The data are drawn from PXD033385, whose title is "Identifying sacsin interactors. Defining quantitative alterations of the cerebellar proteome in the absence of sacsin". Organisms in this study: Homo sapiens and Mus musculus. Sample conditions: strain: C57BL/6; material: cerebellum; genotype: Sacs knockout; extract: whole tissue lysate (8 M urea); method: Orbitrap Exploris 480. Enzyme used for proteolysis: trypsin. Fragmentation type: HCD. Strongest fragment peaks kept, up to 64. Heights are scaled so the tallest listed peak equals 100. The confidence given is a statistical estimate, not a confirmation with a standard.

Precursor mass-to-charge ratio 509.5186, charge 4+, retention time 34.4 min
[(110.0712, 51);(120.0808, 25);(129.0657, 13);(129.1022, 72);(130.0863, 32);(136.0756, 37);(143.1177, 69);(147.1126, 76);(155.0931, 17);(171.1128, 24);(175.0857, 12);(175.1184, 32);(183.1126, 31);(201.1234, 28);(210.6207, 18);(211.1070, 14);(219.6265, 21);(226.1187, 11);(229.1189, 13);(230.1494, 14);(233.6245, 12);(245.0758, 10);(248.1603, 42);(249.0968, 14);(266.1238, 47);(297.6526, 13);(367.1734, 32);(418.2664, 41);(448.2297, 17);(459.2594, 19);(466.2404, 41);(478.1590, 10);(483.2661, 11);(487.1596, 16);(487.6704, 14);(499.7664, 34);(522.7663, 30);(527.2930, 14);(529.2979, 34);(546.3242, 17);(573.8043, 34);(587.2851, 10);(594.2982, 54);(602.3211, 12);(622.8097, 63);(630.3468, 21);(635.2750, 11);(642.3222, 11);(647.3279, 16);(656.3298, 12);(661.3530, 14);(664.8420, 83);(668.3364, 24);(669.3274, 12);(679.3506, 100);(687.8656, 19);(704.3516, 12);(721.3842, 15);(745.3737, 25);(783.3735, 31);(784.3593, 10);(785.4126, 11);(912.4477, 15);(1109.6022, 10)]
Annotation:
110.0712	Imm-H
129.1022	y1-H2O
130.0863	y1-NH3
143.1177	internal GL-CO
147.1126	y1
171.1128	internal GL
175.0857	b3-H2O^2+
201.1234	y4-NH3^2+
229.1189	internal LD
230.1494	y2-H2O
233.6245	b4^2+
248.1603	y2
249.0968	b2-NH3
266.1238	b2
297.6526	b5^2+
367.1734	b3
418.2664	y4
448.2297	b4-H2O
466.2404	b4
529.2979	y5-NH3
546.3242	y5
573.8043	b10^2+
594.2982	b5
630.3468	b11^2+
656.3298	y12-NH3^2+
661.3530	y6
664.8420	y12^2+
668.3364	internal PREGLD
679.3506	b12-NH3^2+
687.8656	b12^2+
721.3842	y13^2+
745.3737	b13^2+
785.4126	y14^2+
Hits:
1. HQTVQLPREGLDDQGLTK	99%
Modified residues: none | Monoisotopic mass: 2034.0494 Da | Matched intensity: 65% | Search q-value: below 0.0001 | Precursor neutral mass: 2034.045 Da | Stretches of unproven order: H1-Q2, P7-G10, G15-L16